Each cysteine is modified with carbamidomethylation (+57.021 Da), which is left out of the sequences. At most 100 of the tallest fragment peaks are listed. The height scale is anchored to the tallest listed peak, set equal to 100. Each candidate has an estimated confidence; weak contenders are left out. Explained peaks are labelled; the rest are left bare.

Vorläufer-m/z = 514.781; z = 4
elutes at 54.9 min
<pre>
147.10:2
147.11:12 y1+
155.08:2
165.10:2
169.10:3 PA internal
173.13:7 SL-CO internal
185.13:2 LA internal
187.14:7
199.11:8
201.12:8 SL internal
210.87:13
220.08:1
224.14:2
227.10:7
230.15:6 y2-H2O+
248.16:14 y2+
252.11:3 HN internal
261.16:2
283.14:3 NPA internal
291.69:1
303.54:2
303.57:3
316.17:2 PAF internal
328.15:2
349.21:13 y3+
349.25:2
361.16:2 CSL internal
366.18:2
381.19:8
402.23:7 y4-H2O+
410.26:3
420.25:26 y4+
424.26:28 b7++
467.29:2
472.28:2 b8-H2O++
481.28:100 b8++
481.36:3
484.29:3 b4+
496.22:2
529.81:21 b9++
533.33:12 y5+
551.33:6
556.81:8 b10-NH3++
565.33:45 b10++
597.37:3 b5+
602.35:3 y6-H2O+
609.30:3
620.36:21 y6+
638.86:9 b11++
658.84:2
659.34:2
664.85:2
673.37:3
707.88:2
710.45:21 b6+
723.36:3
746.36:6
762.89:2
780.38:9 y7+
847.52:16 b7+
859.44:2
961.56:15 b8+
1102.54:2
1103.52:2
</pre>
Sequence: VRVELLHNPAFCSLATTK - 99%
Intensity explained: 79%
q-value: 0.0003
Protein: Complement C3 (C3, P01024)
Protein positions: 862-879
Neutral mass: 2055.095 Da

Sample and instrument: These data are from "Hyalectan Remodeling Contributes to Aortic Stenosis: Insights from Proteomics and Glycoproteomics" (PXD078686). The sample comes from Homo sapiens. Human aortic valve leaflets from heart transplant donors (controls) and from patients with calcific aortic valve disease, the latter split into noncalcified and calcified regions, were profiled by extracellular matrix proteomics to study hyalectan remodelling. This dataset holds the guanidine hydrochloride (core matrisome) extracts. Enzyme used for proteolysis: trypsin. Acquisition: HCD on Q Exactive HF.